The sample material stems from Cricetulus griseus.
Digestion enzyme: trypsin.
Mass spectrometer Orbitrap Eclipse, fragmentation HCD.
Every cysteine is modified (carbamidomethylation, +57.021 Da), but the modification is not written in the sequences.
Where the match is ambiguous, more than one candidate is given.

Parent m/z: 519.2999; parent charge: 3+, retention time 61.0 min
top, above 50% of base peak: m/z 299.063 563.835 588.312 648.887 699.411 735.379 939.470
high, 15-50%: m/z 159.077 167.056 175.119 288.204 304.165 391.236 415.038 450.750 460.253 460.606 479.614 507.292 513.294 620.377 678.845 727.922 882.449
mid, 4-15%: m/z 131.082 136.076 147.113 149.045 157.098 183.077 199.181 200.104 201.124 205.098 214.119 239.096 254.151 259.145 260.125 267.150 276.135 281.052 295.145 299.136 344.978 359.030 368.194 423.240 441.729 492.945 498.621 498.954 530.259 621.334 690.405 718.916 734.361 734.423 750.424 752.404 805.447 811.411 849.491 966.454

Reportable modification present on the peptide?
No modifications to list.

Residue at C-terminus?
R, arginine.

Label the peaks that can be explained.
175.119  y(1)
304.165  y(2)
530.259  y(4)
450.750  y(7)^2+
507.292  y(8)^2+
563.835  y(9)^2+
620.377  y(10)^2+
648.887  y(11)^2+
699.411  y(12)^2+
727.922  y(13)^2+
159.077  b(2)
260.125  b(3)
690.405  y(12)-H2O^2+
718.916  y(13)-H2O^2+
299.136  b(4)-H2O
131.082  a(2)
513.294  precursor-H2O^3+

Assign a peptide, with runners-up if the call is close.
TGTGLLLTLRPEER 99%
Probable second peptide in the scan: VGFFQGDIR, charge 2, m/z 519.77; its peaks: b(2) 157.098, y(2) 288.204, y(4) 460.253, y(5) 588.312, y(6) 735.379, y(7) 882.449, y(8) 939.470